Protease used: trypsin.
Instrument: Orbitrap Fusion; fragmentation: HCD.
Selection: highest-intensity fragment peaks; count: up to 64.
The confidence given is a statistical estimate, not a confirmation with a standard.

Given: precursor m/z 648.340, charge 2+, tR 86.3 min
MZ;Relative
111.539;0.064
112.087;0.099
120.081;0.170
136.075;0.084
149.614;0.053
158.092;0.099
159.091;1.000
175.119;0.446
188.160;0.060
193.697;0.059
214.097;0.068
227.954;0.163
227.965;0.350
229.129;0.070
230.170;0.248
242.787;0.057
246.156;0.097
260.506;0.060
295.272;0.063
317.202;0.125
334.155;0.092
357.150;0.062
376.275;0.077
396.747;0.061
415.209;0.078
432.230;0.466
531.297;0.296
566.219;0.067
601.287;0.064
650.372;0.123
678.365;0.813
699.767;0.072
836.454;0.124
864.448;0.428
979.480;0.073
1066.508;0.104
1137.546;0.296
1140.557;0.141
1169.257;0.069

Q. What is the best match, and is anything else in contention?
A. {"[+229.1629]-SDVFWWAR": "confident, 99%"}

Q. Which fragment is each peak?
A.
* 175.12 = y1+
* 246.16 = y2+
* 979.48 = y7+
* 317.20 = b1+
* 432.23 = b2+
* 531.30 = b3+
* 678.37 = b4+
* 864.45 = b5+
* 158.09 = y1-NH3+
* 229.13 = y2-NH3+
* 415.21 = y3-NH3+
* 601.29 = y4-NH3+
* 650.37 = a4+
* 836.45 = a5+
* 334.16 = int(FW)
* 112.09 = Imm-R-NH3
* 120.08 = Imm-F
* 159.09 = Imm-W
* 230.17 = whole tag

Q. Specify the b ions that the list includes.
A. b1, b2, b3, b4 and b5.

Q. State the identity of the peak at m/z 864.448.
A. m/z 864.448 corresponds to b5+, i.e. the first 5 residues (SDVFW), charge 1+.

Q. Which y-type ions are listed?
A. y1, y2 and y7.

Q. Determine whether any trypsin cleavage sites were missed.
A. No.